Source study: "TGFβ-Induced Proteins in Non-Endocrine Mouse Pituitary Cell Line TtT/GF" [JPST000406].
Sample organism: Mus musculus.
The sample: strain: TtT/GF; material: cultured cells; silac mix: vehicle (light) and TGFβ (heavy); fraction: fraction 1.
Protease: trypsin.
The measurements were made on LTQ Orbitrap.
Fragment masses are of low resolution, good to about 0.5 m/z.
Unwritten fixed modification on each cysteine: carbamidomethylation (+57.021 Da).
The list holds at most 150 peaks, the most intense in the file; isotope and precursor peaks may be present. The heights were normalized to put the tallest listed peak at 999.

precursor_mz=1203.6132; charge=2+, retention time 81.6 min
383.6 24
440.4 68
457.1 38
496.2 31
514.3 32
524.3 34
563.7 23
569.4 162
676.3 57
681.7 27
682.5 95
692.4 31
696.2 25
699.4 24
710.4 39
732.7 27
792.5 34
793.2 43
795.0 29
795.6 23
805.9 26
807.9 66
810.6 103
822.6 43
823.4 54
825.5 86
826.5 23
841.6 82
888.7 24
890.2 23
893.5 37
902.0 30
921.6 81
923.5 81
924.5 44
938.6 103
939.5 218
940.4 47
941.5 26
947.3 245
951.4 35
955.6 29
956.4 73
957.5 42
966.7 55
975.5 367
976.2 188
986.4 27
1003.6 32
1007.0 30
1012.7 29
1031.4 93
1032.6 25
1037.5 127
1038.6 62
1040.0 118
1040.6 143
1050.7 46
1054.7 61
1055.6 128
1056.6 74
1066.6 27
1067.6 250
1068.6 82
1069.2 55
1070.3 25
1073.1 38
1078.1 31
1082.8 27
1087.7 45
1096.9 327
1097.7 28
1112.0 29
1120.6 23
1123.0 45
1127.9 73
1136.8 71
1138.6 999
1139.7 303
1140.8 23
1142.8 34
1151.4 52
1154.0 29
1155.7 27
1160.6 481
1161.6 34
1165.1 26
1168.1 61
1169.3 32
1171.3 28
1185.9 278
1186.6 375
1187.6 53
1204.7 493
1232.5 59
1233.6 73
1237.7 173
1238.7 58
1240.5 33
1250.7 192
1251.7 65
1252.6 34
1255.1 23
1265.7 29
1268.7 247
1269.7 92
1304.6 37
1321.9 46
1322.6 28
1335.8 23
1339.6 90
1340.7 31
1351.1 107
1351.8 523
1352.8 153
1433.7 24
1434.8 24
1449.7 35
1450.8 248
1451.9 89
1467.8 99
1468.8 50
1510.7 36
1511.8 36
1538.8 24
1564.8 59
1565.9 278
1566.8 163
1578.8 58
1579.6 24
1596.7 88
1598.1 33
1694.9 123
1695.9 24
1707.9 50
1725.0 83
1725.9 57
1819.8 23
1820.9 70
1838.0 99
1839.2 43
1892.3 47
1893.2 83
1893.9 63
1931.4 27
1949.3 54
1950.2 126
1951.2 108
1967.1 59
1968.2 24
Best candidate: ITLEGPTEDVNVAQEQIEGMVK(+6) 99%
Mods: a heavy SILAC label on K22; Elemental formula: C96[13C]6H170N26O38S; Theoretical neutral mass: 2405.2091 Da; Mass error: +1.1 ppm; Share of listed intensity explained: 55%; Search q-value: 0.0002; From protein: Vigilin (Hdlbp, Q8VDJ3); Protein positions: 408-429; Precursor neutral mass: 2405.212 Da; Residues whose order the peaks leave open: I1-T2, P6-T7, G19-K22
Peak identities: 1138.6 -> y10, 1351.8 -> y12, 975.5 -> y18²⁺, 1096.9 -> y20²⁺, 1139.7 -> y10 M+1, 1565.9 -> y14, 1067.6 -> y9, 1450.8 -> y13, 1268.7 -> b12, 947.3 -> y17²⁺, 939.5 -> y8, 1250.7 -> b12-H2O, 1237.7 -> y11, 1566.8 -> y14 M+1, 569.4 -> y5, 1352.8 -> y12 M+1, 1055.6 -> b10, 1037.5 -> b10-H2O, 1694.9 -> y15, 1040.0 -> y19²⁺, 810.6 -> y7, 938.6 -> b9-H2O, 1838.0 -> b17, 1467.8 -> b14, 682.5 -> y6, 1269.7 -> b12 M+1, 1339.6 -> b13, 1451.9 -> y13 M+1, 1725.0 -> b16, 841.6 -> b8, 1068.6 -> y9 M+1, 1056.6 -> b10 M+1, 956.4 -> b9, 1820.9 -> b17-NH3, 440.4 -> y4, 1967.1 -> b18, 1238.7 -> y11 M+1, 1578.8 -> b15-H2O, 1725.9 -> b16 M+1, 823.4 -> b8-H2O, 1707.9 -> b16-NH3, 1468.8 -> b14 M+1, 940.4 -> y8 M+1, 957.5 -> b9 M+1, 1449.7 -> b14-H2O, 792.5 -> y7-H2O, 514.3 -> b5, 1340.7 -> b13 M+1, 1579.6 -> b15-H2O M+1, 1968.2 -> b18 M+1, 1695.9 -> y15 M+1